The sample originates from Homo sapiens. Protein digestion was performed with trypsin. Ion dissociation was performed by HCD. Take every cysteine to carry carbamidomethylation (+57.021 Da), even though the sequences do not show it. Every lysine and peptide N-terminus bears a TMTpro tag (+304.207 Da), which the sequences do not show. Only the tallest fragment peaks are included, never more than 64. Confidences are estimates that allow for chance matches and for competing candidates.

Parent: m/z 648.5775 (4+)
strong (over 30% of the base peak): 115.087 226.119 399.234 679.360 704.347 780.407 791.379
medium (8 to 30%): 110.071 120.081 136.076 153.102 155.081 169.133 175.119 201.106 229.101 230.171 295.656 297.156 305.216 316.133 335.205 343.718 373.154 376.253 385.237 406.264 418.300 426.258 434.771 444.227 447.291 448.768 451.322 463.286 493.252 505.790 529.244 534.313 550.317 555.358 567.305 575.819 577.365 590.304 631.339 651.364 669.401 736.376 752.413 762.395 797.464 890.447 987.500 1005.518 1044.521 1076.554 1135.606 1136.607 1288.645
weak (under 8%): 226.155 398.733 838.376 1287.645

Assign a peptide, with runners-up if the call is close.
TGSETPQAPMSGVGPVSGGPGGFGR, 0.99

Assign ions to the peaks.
120.081  F immonium
155.081  GP internal
175.119  y1
201.106  PM-CO internal
226.119  PQ internal
229.101  PM internal
295.656  y6^2
297.156  PQA internal
305.216  cleaved tag
316.133  PMS internal
373.154  PMSG internal
406.264  b1
463.286  b2
493.252  y5
529.244  PMSGVG internal
550.317  b3
590.304  y6
651.364  a4
679.360  b4
704.347  y8
752.413  a5
762.395  b5-H2O
780.407  b5
791.379  y9
890.447  y10
987.500  y11
1005.518  b7
1044.521  y12
1076.554  b8
1287.645  y15
1288.645  y15 M+1